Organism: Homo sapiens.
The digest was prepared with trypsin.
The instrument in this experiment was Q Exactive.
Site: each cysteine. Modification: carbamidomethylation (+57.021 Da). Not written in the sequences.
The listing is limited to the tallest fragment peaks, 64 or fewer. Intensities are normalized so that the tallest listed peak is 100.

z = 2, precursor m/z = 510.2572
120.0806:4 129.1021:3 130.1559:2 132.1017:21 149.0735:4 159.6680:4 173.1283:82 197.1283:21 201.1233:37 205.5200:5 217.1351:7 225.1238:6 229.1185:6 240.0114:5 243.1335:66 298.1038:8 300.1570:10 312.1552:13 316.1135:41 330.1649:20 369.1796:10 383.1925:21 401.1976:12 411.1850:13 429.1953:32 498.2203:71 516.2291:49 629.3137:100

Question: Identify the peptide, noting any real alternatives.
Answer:
1) SLEADLMQL	0.99

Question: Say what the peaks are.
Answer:
mz,ion
132.1017,y_1+
201.1233,b_2+
330.1649,b_3+
516.2291,b_5+
629.3137,b_6+
243.1335,y_2-NH3+
312.1552,b_3-H2O+
383.1925,b_4-H2O+
498.2203,b_5-H2O+
173.1283,a_2+
229.1185,int. DL
298.1038,int. EAD-H2O
300.1570,int. ADL
316.1135,int. EAD
429.1953,int. LEAD

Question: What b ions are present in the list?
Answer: b2, b3, b5 and b6.